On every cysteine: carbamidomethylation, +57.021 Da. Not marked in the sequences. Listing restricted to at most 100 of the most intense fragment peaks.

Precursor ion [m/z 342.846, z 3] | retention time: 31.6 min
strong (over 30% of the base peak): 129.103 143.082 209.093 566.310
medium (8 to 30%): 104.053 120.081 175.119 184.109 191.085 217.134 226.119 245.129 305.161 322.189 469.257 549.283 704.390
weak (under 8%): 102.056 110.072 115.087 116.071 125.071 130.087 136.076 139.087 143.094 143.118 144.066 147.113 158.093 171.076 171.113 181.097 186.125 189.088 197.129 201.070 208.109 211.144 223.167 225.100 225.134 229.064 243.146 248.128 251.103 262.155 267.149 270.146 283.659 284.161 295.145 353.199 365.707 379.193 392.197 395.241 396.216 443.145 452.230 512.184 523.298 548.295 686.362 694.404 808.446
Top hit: AM(ox)NKPFFR, moderate, 80%; alternatively SMNKPFFR, very weak, 10%
The fragments do not clearly separate these candidates.
Observed mass: 1025.516 Da
Ions assigned (top candidate):
y4 566.310
y1 175.119
F immonium 120.081
y3 469.257
a2 191.085
M immonium 104.053
int PF 245.129
int PF-CO 217.134
y4-NH3 549.283
y2-NH3 305.161
y2 322.189
y1-NH3 158.093
y5 694.404
int FF-CO 267.149
int NK 243.146
b2-H2O 201.070
y3-NH3 452.230
y6 808.446
int PFF 392.197
y4 2+ 283.659
y6-NH3 2+ 396.216
int FF 295.145

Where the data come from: Recorded for this sample: material: cell pellet. The protease here was trypsin. These spectra were measured on Q Exactive.